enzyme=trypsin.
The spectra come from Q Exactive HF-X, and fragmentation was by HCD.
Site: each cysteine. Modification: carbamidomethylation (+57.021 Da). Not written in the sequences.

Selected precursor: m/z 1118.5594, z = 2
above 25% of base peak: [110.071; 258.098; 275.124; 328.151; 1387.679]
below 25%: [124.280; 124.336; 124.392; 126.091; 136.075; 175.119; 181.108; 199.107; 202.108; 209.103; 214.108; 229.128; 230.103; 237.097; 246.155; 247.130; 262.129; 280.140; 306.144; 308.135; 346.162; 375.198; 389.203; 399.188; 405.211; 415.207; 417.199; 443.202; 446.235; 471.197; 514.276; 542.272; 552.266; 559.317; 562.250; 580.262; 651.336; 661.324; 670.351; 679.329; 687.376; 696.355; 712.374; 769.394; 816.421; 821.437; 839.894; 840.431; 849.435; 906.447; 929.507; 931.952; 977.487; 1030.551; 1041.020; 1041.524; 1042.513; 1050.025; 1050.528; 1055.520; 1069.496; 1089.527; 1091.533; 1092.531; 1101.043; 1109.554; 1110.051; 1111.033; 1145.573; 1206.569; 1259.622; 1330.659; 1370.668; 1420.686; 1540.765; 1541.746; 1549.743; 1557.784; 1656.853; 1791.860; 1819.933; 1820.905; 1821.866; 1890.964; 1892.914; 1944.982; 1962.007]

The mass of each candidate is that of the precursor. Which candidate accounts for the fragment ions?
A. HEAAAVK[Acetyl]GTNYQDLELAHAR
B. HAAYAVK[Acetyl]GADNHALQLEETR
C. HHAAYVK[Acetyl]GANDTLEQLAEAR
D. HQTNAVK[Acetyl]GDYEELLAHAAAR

Choose C, HHAAYVK[Acetyl]GANDTLEQLAEAR. Matched ions (b and y): 4 for A, 7 for B, 30 for C and 4 for D.

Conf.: confident
Ion assignments: 275.124 b2, 328.151 b3-H2O, 110.071 immonium H, 1387.679 y13, 1050.528 y19++ isotope, 1557.784 y14, 679.329 b6, 417.199 b4, 1030.551 y9, 580.262 b5, 246.155 y2, 849.435 b7, 346.162 b3, 1050.025 y19++, 1110.051 prec-NH3++, 1962.007 y18, 247.130 a2, 1656.853 y15, 209.103 int. HA, 175.119 y1, 687.376 y6, 1890.964 y17, 1109.554 prec-H2O++, 552.266 a5, 446.235 y4, 443.202 int. HAAY, 280.140 int. HAA, 1259.622 y11, 651.336 a6, 1330.659 y12, 816.421 y7, 375.198 y3, 559.317 y5, 1145.573 y10, 1041.524 y19-NH3++, 1206.569 b11, 906.447 b8, 977.487 b9, 929.507 y8, 181.108 int. HA-CO, 1041.020 y19-H2O++, 126.091 immonium K(ac)-NH3, 661.324 b6-H2O, 821.437 a7, 399.188 b4-H2O, 1549.743 b14, 306.144 int. AAY, 562.250 b5-H2O, 670.351 y6-NH3, 1091.533 b10, 405.211 int. AAYV, 136.075 immonium Y, 389.203 a4, 1540.765 y14-NH3, 229.128 y2-NH3, 1420.686 b13